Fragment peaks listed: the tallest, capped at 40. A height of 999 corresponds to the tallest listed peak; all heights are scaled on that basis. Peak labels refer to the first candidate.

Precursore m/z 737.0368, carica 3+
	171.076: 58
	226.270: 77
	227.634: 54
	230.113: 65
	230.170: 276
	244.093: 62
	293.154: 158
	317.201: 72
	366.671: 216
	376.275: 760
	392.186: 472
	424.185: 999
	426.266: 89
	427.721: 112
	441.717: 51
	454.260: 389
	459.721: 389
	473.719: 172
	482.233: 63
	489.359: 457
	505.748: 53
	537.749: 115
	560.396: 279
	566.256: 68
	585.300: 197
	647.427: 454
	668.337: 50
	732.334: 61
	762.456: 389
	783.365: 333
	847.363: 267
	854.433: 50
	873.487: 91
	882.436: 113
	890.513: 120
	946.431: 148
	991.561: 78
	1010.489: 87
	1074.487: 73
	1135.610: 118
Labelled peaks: y1 +K[TMT6plex] = 376.275, y2 +I = 489.359, y3 +A = 560.396, y4 +S = 647.427, y5 +D = 762.456, y6 +Q = 890.513, y7 +T = 991.561, y9 +GS = 1135.610, b1 +[TMT6plex]-S = 317.201, b2 +H = 454.260, b2++ = 227.634, b3 +M = 585.300, b3++ = 293.154, b4 +M[Oxidation] = 732.334, b4++ = 366.671, b5 +D = 847.363, b5++ = 424.185, b6 +V = 946.431, b6++ = 473.719, b7 +Q = 1074.487, b7++ = 537.749, b8++ +G = 566.256, y6-NH3 = 873.487, b4-CH4SO = 668.337, b5-CH4SO = 783.365, b6-CH4SO = 882.436, b7-CH4SO = 1010.489, a2 = 426.266, internal TQ = 230.113, internal QD = 244.093, intact tag = 230.170
Candidates, best first:
1. [TMT6plex]-SHMM[Oxidation]DVQGSTQDSAIK[TMT6plex] (very high)
Modifications: a TMT 6/10/11-plex tag on the N-terminus, oxidation on M4 and a TMT 6/10/11-plex tag on K16
Matched intensity: 84%
Bond coverage: 15 of 15
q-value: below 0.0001
Residues whose order the peaks leave open: none

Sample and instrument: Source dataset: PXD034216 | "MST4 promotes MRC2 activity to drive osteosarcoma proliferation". organism=Homo sapiens. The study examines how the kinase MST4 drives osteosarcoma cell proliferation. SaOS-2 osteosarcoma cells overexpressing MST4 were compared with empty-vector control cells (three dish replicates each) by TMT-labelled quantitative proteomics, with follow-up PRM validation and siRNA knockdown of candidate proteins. Experimental condition: strain: SaOS-2; material: osteosarcoma cells; tmt mix: MST4 overexpression and empty vector control, three replicates each. Enzyme: trypsin. Spectra from Orbitrap Fusion, fragmentation method HCD.